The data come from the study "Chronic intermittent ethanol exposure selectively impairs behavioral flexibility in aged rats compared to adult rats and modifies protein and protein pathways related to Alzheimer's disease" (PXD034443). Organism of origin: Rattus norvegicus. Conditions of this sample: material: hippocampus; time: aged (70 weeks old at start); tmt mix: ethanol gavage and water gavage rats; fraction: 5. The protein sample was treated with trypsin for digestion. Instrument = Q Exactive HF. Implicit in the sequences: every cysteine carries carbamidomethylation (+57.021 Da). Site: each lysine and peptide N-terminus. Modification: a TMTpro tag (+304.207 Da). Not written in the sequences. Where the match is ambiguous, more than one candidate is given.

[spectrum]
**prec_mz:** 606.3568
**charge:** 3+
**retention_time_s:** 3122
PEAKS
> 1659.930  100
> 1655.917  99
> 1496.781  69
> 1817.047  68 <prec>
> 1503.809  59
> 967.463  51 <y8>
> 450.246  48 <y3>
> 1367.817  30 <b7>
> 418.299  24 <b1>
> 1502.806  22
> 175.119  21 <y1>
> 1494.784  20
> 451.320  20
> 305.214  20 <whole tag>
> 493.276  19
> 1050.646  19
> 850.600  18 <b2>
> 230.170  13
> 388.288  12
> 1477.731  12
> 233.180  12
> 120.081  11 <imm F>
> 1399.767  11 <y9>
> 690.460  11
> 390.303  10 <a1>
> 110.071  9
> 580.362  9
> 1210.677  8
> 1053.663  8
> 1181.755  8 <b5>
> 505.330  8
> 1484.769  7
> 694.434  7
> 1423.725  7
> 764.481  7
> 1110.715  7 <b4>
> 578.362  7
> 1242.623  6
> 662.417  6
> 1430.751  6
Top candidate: LKPYAADFQR (secure, 99%)
Mods: only the fixed ones
Formula: C72[13C]14H135N17[15N]4O21
Calculated mass: 1816.0492 Da
Error: -0.4 ppm
Backbone bonds with an ion: 6 of 9
Source protein: 1,4-alpha-glucan branching enzyme (Gbe1, A0A0G2JTB2)
Location: 38-47
Species: Rattus norvegicus
Observed mass: 1816.049 Da
Specificity: one end was not made by the enzyme
Stretches of unproven order: P3-Y4, A6-D7, F8-Q9